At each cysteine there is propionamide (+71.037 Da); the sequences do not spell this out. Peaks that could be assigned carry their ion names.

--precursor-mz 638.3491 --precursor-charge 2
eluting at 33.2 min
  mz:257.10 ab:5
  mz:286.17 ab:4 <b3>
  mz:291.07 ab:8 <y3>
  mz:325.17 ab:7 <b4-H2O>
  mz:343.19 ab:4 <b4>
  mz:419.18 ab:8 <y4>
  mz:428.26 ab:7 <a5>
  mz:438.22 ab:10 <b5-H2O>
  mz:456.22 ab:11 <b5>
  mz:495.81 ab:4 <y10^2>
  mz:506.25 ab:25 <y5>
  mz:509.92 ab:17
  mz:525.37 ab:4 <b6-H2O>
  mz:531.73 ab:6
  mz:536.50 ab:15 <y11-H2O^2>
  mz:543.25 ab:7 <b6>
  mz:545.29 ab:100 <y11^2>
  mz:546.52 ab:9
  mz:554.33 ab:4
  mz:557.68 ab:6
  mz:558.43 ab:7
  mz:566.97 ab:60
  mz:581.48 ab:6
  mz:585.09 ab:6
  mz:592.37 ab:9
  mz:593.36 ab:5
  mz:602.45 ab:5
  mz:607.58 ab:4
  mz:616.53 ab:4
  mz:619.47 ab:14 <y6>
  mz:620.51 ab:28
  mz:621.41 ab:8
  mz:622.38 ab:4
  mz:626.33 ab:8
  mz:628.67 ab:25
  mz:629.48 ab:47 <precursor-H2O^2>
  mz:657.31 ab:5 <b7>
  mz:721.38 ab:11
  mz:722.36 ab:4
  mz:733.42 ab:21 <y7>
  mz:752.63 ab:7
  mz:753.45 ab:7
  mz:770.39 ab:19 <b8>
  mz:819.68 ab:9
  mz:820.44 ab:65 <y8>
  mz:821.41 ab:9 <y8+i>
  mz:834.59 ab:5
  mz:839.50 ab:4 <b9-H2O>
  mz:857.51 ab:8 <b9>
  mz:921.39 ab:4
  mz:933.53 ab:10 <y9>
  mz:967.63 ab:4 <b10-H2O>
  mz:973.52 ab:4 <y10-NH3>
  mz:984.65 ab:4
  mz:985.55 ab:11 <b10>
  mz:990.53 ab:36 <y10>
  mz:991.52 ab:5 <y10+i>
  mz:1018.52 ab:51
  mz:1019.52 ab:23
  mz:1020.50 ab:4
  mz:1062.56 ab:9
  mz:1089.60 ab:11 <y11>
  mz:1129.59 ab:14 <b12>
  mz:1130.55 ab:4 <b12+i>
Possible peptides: {"SVVGLSNISQGSK": 0.99}
Mods: none; Calculated mass: 1274.6830 Da; Backbone bonds with an ion: 10 of 12; Order not fixed by the main ion series: S1-V2, G11-S12

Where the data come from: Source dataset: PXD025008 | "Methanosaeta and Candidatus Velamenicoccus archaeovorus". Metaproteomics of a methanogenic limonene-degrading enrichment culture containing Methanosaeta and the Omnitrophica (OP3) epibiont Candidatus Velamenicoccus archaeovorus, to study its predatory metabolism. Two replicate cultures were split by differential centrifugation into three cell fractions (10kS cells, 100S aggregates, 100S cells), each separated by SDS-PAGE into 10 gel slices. Recorded for this sample: run type: fraction series; organism: Methanosaeta and Candidatus Velamenicoccus archaeovorus (enrichment culture); material: cells; medium: methanogenic medium with limonene as carbon source; fraction: gel slice 10. Digestion enzyme: trypsin. Fragment spectra were generated by CID and measured on LTQ Orbitrap Velos. Fragment masses are of low resolution, good to about 0.5 m/z.